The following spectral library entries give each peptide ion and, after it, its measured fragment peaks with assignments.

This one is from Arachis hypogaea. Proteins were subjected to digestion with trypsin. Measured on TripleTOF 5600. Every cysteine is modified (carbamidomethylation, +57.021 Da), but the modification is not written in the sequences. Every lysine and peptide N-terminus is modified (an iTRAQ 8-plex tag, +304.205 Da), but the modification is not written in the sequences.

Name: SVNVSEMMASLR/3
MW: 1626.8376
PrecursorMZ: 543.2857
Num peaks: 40
136.075 17
143.101 9
158.091 11 y1-NH3
170.079 31
173.128 7
175.118 25 y1
198.075 100
199.072 8
200.086 10
201.124 13
201.181 19
217.083 8
219.187 8
259.098 9
305.212 12 tag ion
374.229 23
392.241 21 b1
418.304 12
420.238 8
442.252 8
446.266 10 y4
446.284 9
451.303 10
451.322 8
473.293 8 b2-H2O
491.308 12 b2
539.248 9
546.302 25
547.298 7
577.299 9 y5
605.335 28
605.359 28 b3
605.379 11
638.335 14
659.378 14
659.407 10
708.356 16 y6
774.413 19 b5-NH3
837.401 8 y7
924.464 11
Reliability: firm, 99%

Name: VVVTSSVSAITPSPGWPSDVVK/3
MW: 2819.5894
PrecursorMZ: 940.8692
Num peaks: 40
136.075 21
143.100 24
145.101 24
147.109 20
159.094 53 imm W
175.120 31
201.183 68
203.182 19
219.193 45
255.087 19
259.090 19
305.210 28 tag ion
341.157 33 PGW internal
404.276 93 b1
419.253 88
434.250 24
451.318 82 y1
503.349 49 b2
518.318 40
550.385 24 y2
602.402 31
602.423 45 b3
637.378 28
649.470 22
665.381 32
665.409 25
703.464 34 b4
764.440 21
764.463 22
859.511 21 b6-H2O
877.533 24 b6
948.565 100 y6
948.600 39
1063.640 20 b8
1116.635 26
1116.703 20
1134.625 18
1134.654 19 b9
1288.716 21 y9
1880.059 58
Reliability: firm, 98%

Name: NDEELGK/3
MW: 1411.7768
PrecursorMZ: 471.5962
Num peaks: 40
102.054 15 imm E
110.071 24
136.073 7
141.090 7
143.098 9
145.108 8
147.104 8
153.107 27
201.180 51
203.182 24
205.191 10
219.193 34
221.195 11
223.199 10
305.210 19 tag ion
323.217 15
323.231 10
419.251 56 b1
419.275 7
451.298 11
451.316 34 y1
451.335 11
508.339 100 y2
509.359 8
518.305 9
518.329 13
534.285 66 b2
535.269 7
621.411 10
635.333 10 a3
663.308 21
663.330 27 b3
750.476 7 y4
764.382 15
765.368 8
775.348 7 b4-NH3
792.333 16
792.357 47 b4
792.391 30
793.380 15
Reliability: firm, 99%